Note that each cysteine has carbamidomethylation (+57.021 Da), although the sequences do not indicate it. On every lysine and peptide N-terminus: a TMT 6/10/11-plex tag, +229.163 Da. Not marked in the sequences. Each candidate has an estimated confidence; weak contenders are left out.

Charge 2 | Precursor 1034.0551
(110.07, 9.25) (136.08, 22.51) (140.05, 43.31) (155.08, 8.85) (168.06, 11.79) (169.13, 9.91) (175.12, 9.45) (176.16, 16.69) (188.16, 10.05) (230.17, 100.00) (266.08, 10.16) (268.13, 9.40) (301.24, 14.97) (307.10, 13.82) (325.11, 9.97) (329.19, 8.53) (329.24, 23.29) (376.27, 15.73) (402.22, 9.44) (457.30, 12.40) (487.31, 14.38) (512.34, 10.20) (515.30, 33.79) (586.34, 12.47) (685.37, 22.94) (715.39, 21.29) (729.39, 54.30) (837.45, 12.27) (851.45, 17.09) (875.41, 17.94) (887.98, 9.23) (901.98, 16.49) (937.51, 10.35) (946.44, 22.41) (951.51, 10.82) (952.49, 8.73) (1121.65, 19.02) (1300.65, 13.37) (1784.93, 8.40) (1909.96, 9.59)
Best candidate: VQEECAPGKPFTVF
Probability correct: 0.99
PTMs: only the fixed ones | Formula: C89[13C]8H149N19[15N]2O26S | Calculated mass: 2066.0912 Da | Mass error: +2.1 ppm | Explained intensity: 48% | Backbone bonds with an ion: 9 of 13 | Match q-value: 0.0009 | Source protein: Leucine--tRNA ligase (NEMVEDRAFT_v1g107236, A7S771) | Species: Nematostella vectensis | Precursor neutral mass: 2066.096 Da | Termini: one end was not made by the enzyme | Stretches of unproven order: E4-C5, P7-K9, P10-F11
Identified fragments:
230.17  whole tag
729.39  b9(2+)
329.24  b1
946.44  b6
1121.65  y8
875.41  b5
851.45  b11(2+)
901.98  b12(2+)
301.24  a1
586.34  b3
457.30  b2
951.51  b13(2+)
512.34  PGK internal
1784.93  b12-H2O

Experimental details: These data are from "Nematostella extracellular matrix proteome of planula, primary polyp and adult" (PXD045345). Sample source (organism): Nematostella vectensis. Conditions of this sample: material: decellularized mesoglea (extracellular matrix). Proteins were subjected to digestion with trypsin. The peptides were measured on Q Exactive.